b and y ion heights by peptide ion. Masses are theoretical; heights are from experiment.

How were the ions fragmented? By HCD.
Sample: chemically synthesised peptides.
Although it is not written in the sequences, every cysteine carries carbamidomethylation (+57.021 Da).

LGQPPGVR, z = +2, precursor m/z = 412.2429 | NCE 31
171.113/13 b2
175.119/6 y1
214.634/5 y4++
263.161/28 y5++
274.187/1 y2
299.171/14 b3
327.190/1 y6++
331.209/4 y3
396.224/1 b4
428.262/24 y4
493.277/1 b5
525.314/100 y5
653.373/4 y6
710.394/18 y7

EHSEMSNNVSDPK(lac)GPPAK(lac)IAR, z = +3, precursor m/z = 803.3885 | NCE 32
175.119/13 y1
246.156/11 y2
267.109/12 b2
354.141/1 b3
359.240/4 y3
364.227/1 y6++
412.753/25 y7++
441.264/9 y8++
465.175/27 b8++
483.183/4 b4
541.322/4 y9++
558.225/1 b10++
559.356/3 y4
589.848/100 y10++
614.224/11 b5
630.393/2 y5
647.362/4 y11++
664.265/3 b12++
701.256/6 b6
727.446/26 y6
764.323/1 b13++
792.833/1 b14++
797.433/1 y14++
815.299/7 b7
824.499/56 y7
881.520/81 y8
929.342/16 b8
963.491/1 y17++
1028.410/7 b9
1081.636/7 y9
1115.442/3 b10
1178.689/44 y10
1230.469/21 b11
1293.716/4 y11
1327.522/1 b12
1380.748/12 y12
1527.638/1 b13
1584.659/3 b14
1849.802/1 b17

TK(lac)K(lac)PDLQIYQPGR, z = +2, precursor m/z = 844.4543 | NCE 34
175.119/16 y1
302.171/24 b2
329.193/16 y3
457.252/6 y4
502.287/19 b3
593.814/2 y10++
620.315/10 y5
693.872/5 y11++
733.399/8 y6
827.451/3 b6
861.458/8 y7
974.542/17 y8
1089.569/6 y9
1186.621/100 y10
1386.738/21 y11

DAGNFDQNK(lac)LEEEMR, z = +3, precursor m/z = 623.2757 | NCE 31
175.119/100 y1
187.071/42 b2
244.093/19 b3
306.159/39 y2
358.136/8 b4
435.202/11 y3
503.747/2 y7++
505.204/17 b5
560.769/1 y8++
564.245/33 y4
620.231/2 b6
693.287/56 y5
748.290/7 b7
755.846/3 y11++
806.371/47 y6
812.867/4 y12++
841.378/5 y13++
862.333/1 b8
1006.487/11 y7
1062.449/5 b9
1120.530/6 y8
1248.589/1 y9

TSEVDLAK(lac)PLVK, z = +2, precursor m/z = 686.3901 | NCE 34
147.113/20 y1
189.087/20 b2
246.181/13 y2
318.130/28 b3
359.265/3 y3
417.198/4 b4
456.318/100 y4
532.225/6 b5
656.434/26 y5
727.471/40 y6
840.555/21 y7
916.462/28 b8
955.582/49 y8
1054.651/20 y9
1183.693/7 y10